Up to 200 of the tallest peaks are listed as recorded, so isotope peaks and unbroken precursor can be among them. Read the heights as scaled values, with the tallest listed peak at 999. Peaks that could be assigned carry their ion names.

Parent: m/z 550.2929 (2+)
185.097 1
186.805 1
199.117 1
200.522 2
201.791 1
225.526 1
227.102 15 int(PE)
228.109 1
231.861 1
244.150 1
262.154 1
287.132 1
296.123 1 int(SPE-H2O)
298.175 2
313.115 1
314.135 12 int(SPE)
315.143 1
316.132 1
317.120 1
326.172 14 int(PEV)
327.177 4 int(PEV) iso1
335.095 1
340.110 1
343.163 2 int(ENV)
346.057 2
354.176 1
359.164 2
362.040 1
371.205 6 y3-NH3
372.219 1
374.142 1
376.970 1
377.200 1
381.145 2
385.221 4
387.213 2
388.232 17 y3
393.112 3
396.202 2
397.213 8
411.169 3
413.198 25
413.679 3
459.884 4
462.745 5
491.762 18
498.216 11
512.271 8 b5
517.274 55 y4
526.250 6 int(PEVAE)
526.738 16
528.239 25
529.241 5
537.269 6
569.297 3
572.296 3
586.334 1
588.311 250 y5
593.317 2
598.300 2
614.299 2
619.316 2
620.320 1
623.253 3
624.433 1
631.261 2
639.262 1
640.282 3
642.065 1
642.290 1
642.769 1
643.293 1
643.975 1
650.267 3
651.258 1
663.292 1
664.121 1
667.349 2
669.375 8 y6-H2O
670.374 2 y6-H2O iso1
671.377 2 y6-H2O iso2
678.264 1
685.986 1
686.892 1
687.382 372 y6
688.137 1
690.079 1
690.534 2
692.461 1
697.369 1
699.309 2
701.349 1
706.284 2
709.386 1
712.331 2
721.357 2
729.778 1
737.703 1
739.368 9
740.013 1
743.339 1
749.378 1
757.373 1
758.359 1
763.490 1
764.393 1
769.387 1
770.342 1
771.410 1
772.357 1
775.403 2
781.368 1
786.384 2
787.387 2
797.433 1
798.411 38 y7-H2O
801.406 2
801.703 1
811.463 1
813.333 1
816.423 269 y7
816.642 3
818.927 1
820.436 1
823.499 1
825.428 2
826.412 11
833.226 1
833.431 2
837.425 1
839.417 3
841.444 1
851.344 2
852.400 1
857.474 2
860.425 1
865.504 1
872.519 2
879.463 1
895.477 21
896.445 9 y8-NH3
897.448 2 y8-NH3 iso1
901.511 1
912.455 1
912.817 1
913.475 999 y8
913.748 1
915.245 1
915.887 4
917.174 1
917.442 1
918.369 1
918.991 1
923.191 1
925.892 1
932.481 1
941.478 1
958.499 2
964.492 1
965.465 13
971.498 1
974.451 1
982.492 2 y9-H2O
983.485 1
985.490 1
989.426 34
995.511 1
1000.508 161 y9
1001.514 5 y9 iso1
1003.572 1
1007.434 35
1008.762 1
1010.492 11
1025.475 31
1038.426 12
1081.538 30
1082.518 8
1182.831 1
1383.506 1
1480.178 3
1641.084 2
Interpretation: VSPEVAENVR
Posterior probability: 0.99
Formula: C46H78N14O17
Backbone bonds with an ion: 7 of 9
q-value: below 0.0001
From protein: Triosephosphate isomerase (AM587_10011904, W2L7W1)
Residues: 198-207
Organism: Phytophthora nicotianae
Measured neutral mass: 1098.571 Da
Stretches of unproven order: N8-R10

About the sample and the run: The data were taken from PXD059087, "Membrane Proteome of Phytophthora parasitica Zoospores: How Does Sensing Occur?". Organism: Phytophthora nicotianae. Sample details: material: zoospore flagella membrane fraction; time: zoospore stage; medium: V8 liquid medium, then 2% water agar for 7 days, zoospores released in water; extract: membrane-enriched (Mem-PER), SDS-PAGE gel band in-gel tryptic digest. Digestion protease: trypsin. The data come from timsTOF Pro.